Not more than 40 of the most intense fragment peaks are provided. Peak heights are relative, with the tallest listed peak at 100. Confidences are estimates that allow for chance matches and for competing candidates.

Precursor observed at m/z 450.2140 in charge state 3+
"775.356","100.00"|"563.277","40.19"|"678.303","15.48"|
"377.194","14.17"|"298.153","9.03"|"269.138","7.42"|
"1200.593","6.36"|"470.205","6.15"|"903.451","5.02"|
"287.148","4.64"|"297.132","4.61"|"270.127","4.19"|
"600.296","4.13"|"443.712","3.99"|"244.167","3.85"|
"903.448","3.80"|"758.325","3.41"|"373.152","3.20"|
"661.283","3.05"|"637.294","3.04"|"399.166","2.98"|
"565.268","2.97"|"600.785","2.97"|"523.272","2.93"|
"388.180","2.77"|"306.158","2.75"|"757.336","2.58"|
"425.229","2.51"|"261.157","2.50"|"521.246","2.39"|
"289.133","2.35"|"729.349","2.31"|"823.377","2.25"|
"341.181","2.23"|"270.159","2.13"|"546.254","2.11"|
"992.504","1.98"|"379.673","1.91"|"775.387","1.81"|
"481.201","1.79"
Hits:
  MQWKPDWAMR	very high, 99%
Formula: C61H89N17O14S2
Calculated monoisotopic mass: 1347.6216 Da
Error: -1.1 ppm
Intensity explained: 74%
Bond coverage: 6 of 9
Source protein: Lysine--tRNA ligase (lysS, B8GXH3)
Position in protein: 262-271
Protein's organism: Caulobacter vibrioides
Measured neutral mass: 1347.620 Da
Stretches of unproven order: M1-W3, M9-R10
Ion assignments: 775.36 = y6+ | 563.28 = y4+ | 678.30 = y5+ | 377.19 = y3+ | 470.21 = PDWA internal | 903.45 = y7+ | 600.30 = y9-H2O++ | 443.71 = y7-NH3++ | 758.33 = y6-NH3+ | 373.15 = DWA internal | 661.28 = y5-NH3+ | 399.17 = PDW internal | 600.79 = y9-NH3++ | 388.18 = y6++ | 306.16 = y2+ | 289.13 = y2-NH3+ | 341.18 = KPD internal | 546.25 = y4-NH3+

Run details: The sample was obtained from Caulobacter vibrioides NA1000. The sample: strain: NA1000; material: whole cells. For digestion, trypsin was used. Measurements were performed with timsTOF Pro as the instrument.